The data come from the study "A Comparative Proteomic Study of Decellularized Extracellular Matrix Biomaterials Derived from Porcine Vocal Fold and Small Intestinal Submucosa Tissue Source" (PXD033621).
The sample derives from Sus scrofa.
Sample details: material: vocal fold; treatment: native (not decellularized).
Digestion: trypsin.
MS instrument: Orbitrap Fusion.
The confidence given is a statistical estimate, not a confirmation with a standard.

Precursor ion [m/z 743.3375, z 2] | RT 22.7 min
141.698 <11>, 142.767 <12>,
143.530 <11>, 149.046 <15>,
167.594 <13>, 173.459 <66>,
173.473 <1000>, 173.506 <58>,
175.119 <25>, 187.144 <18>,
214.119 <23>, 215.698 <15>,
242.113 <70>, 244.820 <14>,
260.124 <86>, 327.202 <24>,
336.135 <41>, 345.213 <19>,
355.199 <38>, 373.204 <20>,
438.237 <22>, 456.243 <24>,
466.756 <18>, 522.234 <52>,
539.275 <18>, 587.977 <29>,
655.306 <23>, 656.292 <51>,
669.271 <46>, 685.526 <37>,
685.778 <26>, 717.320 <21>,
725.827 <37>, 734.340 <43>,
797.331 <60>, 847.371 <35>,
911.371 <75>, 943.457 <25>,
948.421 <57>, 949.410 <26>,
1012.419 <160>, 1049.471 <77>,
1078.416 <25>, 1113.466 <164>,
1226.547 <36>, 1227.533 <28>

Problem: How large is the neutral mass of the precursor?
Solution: The expression (m/z − 1.00728) × 2 evaluates to 1484.660 Da.

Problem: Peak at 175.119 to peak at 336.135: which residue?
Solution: The difference is 161.016, which corresponds to cysteine (C) with carboxymethylation, residue mass 161.015.

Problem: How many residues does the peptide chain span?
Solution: Length: 13 residues.

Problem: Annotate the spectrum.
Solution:
  175.119 y1 +R
  336.135 y2 +C(cm)
  522.234 y4 +SV
  669.271 y5 +M(ox)
  797.331 y6 +Q
  911.371 y7 +N
  1012.419 y8 +T
  1113.466 y9 +T
  1226.547 y10 +L
  260.124 b3 +TGT
  373.204 b4 +L
  847.371 y7-64
  948.421 y8-64
  1049.471 y9-64
  655.306 y11-18^2+
  242.113 b3-18
  355.199 b4-18
  456.243 b5-18
  345.213 a4
  734.340 precursor-18^2+

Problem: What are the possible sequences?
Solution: TGTLTTNQM(ox)SVC(cm)R, confident, 99%

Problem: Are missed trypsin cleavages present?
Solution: No, none.

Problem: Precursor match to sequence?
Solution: Theoretical m/z = 743.3372, thus error = +0.3 ppm.

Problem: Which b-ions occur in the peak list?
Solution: b3 and b4.

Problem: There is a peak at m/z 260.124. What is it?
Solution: Assignment for m/z 260.124: b3, i.e. the first 3 residues (TGT), charge 1+.